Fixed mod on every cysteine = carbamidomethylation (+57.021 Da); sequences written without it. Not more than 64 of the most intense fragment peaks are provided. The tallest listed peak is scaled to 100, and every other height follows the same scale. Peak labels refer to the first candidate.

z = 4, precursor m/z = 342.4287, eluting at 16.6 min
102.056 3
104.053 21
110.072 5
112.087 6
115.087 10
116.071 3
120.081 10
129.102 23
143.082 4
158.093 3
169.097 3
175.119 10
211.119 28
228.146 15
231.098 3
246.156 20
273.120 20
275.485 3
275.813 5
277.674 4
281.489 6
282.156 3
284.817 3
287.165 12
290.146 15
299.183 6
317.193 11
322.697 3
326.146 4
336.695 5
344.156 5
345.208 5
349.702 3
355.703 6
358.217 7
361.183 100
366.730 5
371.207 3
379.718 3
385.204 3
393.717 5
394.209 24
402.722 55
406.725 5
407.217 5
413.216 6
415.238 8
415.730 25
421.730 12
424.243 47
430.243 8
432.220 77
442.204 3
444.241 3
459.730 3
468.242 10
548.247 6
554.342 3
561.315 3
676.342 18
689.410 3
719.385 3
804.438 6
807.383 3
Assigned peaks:
361.183  y3
432.220  y4
402.722  b6++
394.209  b6-NH3++
129.102  b2++
104.053  imm M
273.120  y2-NH3
228.146  int(AR)
290.146  y2
115.087  int(AA-CO)
468.242  b7++
120.081  imm F
112.087  imm R-NH3
299.183  int(AAR)
804.438  b6
548.247  int(RFED)
345.208  b5++
393.717  b6-H2O++
336.695  b5-NH3++
344.156  y3-NH3
143.082  int(AA)
561.315  int(KRFE)
459.730  b7-NH3++
102.056  imm E
689.410  b5
Candidate: KKRFEDMAARD
Est. probability: 0.99
Modifications: none; Elemental formula: C57H95N19O18S; Calculated mass: 1365.6823 Da; Mass error: +2.5 ppm; Explained intensity: 59%; Bond coverage: 6 of 10; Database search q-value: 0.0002; Observed mass: 1365.686 Da

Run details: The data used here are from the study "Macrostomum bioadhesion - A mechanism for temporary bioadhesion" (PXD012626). In terms of species, the sample is from Macrostomum lignano. Sample conditions: strain: DV1; material: tail tissue; extract: deglycosylated. The protease used was Lys-N. These are HCD spectra acquired on Q Exactive.